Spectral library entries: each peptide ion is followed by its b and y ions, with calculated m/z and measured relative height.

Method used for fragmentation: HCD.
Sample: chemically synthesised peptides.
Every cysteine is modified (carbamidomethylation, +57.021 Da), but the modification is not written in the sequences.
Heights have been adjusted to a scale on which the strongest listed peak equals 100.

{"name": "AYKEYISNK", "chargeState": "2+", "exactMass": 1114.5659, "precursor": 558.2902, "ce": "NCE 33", "peakList": {"147.113": [100, "y1"], "235.108": [11, "b2"], "261.156": [42, "y2"], "348.188": [56, "y3"], "441.240": [41, "y7²⁺"], "461.272": [31, "y4"], "492.245": [23, "b4"], "522.772": [18, "y8²⁺"], "624.335": [58, "y5"], "655.309": [13, "b5"], "753.378": [94, "y6"], "768.393": [13, "b6"], "855.425": [15, "b7"], "881.473": [89, "y7"]}}

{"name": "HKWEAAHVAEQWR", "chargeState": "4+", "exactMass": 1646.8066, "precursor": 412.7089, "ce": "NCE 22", "peakList": {"175.119": [4, "y1"], "287.477": [7, "b7³⁺"], "320.500": [14, "b8³⁺"], "344.179": [18, "b9³⁺"], "361.198": [14, "y2"], "387.193": [11, "b10³⁺"], "394.706": [7, "y6²⁺"], "430.712": [100, "b7²⁺"], "480.246": [14, "b8²⁺"], "489.257": [14, "y3"], "515.765": [7, "b9²⁺"], "534.273": [7, "y9²⁺"], "580.286": [7, "b10²⁺"], "618.299": [32, "y4"], "689.337": [29, "y5"]}}

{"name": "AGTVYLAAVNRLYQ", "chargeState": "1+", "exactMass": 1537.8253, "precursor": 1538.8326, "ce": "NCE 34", "peakList": {"492.245": [10, "b5"], "579.325": [17, "y4"], "605.329": [12, "b6"], "676.366": [30, "b7"], "693.368": [11, "y5"], "747.404": [24, "b8"], "1116.616": [42, "b11"], "1392.763": [34, "b13"], "1410.774": [100, "y12"]}}

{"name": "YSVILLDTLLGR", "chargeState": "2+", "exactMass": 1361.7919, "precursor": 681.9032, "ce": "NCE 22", "peakList": {"175.119": [4, "y1"], "232.140": [29, "y2"], "251.103": [14, "b2"], "345.224": [18, "y3"], "350.171": [33, "b3"], "450.779": [1, "y8²⁺"], "458.309": [10, "y4"], "463.255": [42, "b4"], "507.321": [4, "y9²⁺"], "556.856": [11, "y10²⁺"], "559.356": [18, "y5"], "576.339": [28, "b5"], "600.372": [2, "y11²⁺"], "674.383": [70, "y6"], "689.423": [15, "b6"], "787.467": [94, "y7"], "804.450": [6, "b7"], "900.551": [100, "y8"], "905.498": [4, "b8"], "1013.635": [50, "y9"], "1018.582": [6, "b9"], "1112.704": [14, "y10"], "1131.666": [7, "b10"], "1199.736": [6, "y11"]}}

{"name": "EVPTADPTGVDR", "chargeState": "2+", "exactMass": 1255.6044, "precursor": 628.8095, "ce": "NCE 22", "peakList": {"229.118": [3, "b2"], "514.754": [100, "y10²⁺"], "644.336": [7, "y6"], "759.363": [4, "y7"], "830.400": [2, "y8"], "931.448": [1, "y9"], "1028.501": [8, "y10"]}}